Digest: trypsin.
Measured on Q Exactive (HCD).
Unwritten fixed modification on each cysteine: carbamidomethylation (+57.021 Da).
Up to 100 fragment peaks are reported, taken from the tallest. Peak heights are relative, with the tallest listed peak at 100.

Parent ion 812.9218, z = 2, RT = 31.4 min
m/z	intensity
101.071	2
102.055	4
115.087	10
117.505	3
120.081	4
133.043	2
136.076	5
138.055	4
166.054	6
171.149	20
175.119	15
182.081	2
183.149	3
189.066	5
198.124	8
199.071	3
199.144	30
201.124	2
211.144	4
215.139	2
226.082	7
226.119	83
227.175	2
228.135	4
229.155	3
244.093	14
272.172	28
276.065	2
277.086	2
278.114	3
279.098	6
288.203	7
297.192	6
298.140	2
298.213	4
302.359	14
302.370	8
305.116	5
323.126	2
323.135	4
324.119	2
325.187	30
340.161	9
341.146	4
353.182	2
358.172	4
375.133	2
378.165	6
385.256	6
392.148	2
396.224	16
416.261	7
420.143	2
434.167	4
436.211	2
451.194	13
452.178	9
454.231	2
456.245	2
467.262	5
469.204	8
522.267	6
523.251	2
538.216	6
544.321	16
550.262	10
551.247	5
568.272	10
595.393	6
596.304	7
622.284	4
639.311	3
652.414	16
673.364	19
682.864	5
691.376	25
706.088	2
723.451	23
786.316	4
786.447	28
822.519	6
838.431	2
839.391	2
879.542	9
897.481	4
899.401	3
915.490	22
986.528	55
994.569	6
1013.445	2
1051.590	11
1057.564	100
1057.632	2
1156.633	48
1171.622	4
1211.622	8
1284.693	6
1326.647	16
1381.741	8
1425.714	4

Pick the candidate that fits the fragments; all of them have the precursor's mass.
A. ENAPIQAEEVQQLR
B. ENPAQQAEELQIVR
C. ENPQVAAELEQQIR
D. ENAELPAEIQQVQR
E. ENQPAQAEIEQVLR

Option C. Match counts for b and y ions: 7 for A, 6 for B, 19 for C, 4 for D and 7 for E.

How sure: high, 99%
Matched peaks:
175.119: y1
288.203: y2
416.261: y3
544.321: y4
673.364: y5
786.447: y6
915.490: y7
986.528: y8
1057.564: y9
1156.633: y10
1284.693: y11
1381.741: y12
691.376: y12++
244.093: b2
341.146: b3
469.204: b4
568.272: b5
639.311: b6
839.391: b8
897.481: y7-H2O
682.864: y12-NH3++
226.082: b2-H2O
323.135: b3-H2O
324.119: b3-NH3
451.194: b4-H2O
452.178: b4-NH3
550.262: b5-H2O
551.247: b5-NH3
622.284: b6-NH3
102.055: a1
198.124: internal-PQ-CO
226.119: internal-PQ
228.135: internal-QV
325.187: internal-PQV
340.161: internal-NPQ
396.224: internal-PQVA
467.262: internal-PQVAA
596.304: internal-PQVAAE
101.071: imm Q